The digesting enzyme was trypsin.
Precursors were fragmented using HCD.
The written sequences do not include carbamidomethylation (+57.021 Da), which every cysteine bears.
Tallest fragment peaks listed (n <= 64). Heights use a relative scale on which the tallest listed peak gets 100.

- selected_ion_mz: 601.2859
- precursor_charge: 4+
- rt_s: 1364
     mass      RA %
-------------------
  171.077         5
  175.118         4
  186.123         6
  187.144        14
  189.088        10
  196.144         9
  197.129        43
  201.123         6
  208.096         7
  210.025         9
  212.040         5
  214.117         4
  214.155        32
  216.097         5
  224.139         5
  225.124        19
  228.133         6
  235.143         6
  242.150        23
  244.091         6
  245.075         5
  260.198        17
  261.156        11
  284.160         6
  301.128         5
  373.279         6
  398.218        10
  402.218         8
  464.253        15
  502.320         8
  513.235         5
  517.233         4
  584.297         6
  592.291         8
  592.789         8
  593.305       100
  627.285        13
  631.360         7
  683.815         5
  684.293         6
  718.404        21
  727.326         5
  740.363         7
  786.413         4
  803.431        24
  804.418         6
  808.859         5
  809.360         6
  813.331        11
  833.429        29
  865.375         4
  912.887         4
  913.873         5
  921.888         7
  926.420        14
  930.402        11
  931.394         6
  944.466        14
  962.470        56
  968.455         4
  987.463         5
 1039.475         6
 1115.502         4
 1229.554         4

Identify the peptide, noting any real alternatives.
  LQSTINEYSHNFNNLNDHNK - 99%

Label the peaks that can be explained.
a2 (214.16), b2 (242.15), b2-NH3 (225.12), y5 (627.29), y2 (261.16), y15++ (930.40), y3 (398.22), y15-NH3++ (921.89), y6 (740.36), y13++ M+1 (809.36), y12++ (727.33), y4 (513.24), b2-H2O (224.14), y13++ (808.86), y11++ (683.82), b7 (786.41), y9 (1115.50), y8 (968.46), y10 (1229.55)

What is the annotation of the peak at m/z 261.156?
m/z 261.156: y2, the last 2 residues (NK), charge 1+.